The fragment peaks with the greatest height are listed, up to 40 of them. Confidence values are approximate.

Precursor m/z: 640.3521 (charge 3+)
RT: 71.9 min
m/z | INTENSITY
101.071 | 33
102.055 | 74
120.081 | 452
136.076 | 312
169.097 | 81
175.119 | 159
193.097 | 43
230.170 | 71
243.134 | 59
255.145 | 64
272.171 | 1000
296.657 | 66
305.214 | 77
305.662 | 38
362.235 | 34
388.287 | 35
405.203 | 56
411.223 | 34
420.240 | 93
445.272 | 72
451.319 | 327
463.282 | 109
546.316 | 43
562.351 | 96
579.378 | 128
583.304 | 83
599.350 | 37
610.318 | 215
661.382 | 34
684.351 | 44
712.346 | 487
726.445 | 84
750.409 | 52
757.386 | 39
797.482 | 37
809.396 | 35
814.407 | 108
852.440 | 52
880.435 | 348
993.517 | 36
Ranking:
1) (tmtpro)-DYEPAIEAFQK(tmtpro) [0.99]
Mods: a TMTpro tag on the N-terminus and a TMTpro tag on K11 | Theoretical neutral mass: 1918.0333 Da | Error: +0.6 ppm | Share of listed intensity explained: 58% | Backbone bonds with an ion: 10 of 10 | Observed mass: 1918.034 Da
Peak assignments:
imm. Q	101.071
imm. E	102.055
imm. F	120.081
imm. Y	136.076
internal PA	169.097
internal IE	243.134
intact tag	305.214
internal EPAI	411.223
b1	420.240
y1	451.319
y2-NH3	562.351
y2	579.378
b2	583.304
a3	684.351
b3	712.346
y3	726.445
y10^2+	750.409
y4	797.482
b4	809.396
a5	852.440
b5	880.435
b6	993.517

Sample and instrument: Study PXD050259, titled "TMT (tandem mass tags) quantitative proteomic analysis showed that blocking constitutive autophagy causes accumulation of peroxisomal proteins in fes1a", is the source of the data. This sample is of Arabidopsis thaliana origin. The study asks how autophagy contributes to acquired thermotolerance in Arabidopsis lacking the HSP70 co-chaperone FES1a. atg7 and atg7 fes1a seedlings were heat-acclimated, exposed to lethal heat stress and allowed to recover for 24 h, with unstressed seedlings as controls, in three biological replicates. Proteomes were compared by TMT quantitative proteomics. Recorded for this sample: material: seedlings; medium: MS solid medium. Digestion was done with trypsin. The instrument was Q Exactive HF, and the fragmentation method was HCD.